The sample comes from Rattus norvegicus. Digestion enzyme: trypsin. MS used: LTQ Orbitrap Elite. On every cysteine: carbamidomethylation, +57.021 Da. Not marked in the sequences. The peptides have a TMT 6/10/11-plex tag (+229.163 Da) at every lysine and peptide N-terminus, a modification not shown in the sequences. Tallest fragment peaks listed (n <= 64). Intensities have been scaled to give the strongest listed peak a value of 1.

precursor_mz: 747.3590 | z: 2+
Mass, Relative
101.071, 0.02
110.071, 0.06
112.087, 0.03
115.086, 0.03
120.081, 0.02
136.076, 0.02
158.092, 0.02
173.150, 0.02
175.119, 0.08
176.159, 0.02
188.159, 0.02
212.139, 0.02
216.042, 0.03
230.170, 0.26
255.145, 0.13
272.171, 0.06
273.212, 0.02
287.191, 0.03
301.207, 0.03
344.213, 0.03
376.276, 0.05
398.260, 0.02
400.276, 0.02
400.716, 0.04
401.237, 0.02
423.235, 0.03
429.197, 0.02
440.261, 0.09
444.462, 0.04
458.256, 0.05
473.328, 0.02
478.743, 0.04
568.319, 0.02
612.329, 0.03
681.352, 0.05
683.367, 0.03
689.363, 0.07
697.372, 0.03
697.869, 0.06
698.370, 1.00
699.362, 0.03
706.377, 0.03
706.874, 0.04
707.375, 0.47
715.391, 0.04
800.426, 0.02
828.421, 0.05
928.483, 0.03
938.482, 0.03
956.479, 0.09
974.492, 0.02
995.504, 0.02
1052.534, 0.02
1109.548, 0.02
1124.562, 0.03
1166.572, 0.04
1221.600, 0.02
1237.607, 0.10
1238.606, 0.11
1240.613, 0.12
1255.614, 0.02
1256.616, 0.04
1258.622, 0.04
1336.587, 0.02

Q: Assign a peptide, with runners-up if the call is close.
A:
- GGGGPGS[+79.9663]FQPAPR: 0.99

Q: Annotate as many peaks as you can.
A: y1 at 175.12, y2 at 272.17, y4 at 440.26, y5 at 568.32, y6 at 715.39, b1 at 287.19, b2 at 344.21, b3 at 401.24, b4 at 458.26, b6 at 612.33, y1-NH3 at 158.09, y2-NH3 at 255.15, y4-NH3 at 423.24, y9-H3PO4 at 938.48, y10-H3PO4 at 995.50, y11-H3PO4 at 1052.53, y12-H3PO4 at 1109.55, b7-H3PO4 at 681.35, b8-H3PO4 at 828.42, b9-H3PO4 at 956.48, b11-H3PO4 at 1124.56, p-H3PO4++ at 698.37, imm Q at 101.07, imm R-NH3 at 112.09, imm F at 120.08, cleaved tag at 230.17

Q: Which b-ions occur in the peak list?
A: b1, b2, b3, b4 and b6.

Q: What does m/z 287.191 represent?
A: m/z 287.191 is assigned as b1, that is, the first residue (G), charge 1+.

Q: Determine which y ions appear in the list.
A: y1, y2, y4, y5 and y6.

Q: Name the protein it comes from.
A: Transcriptional regulator protein Pur-beta (Purb, Q68A21), residues 11 to 23; it is shared, with other genes numbering 1.